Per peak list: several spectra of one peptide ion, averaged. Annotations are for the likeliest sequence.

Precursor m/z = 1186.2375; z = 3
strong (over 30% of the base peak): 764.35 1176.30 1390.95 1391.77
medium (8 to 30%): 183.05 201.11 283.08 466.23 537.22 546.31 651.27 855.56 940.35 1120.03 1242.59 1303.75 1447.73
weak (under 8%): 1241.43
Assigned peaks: 466.23 (y4), 537.22 (y5), 651.27 (y6), 764.35 (y7), 1303.75 (y12), 1447.73 (y14), 1390.95 (y26++), 1120.03 (y31+++), 201.11 (b2), 1241.43 (y23-NH3++), 183.05 (b2-H2O), 1176.30 (y22++ or b22++)
Putative peptide: EAYDPSNPANFGIIQHQQVGSPEDVVLNAGFDK
Confidence: highly likely
Other candidates: none found
PTMs: none
Stretches of unproven order: E1-A2, Y3-N7, P8-V19, G20-S21, P22-V26, G30-K33

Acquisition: Species: Zea mays. The fragmentation method was HCD. MS2 resolution: low (0.5 m/z tolerance).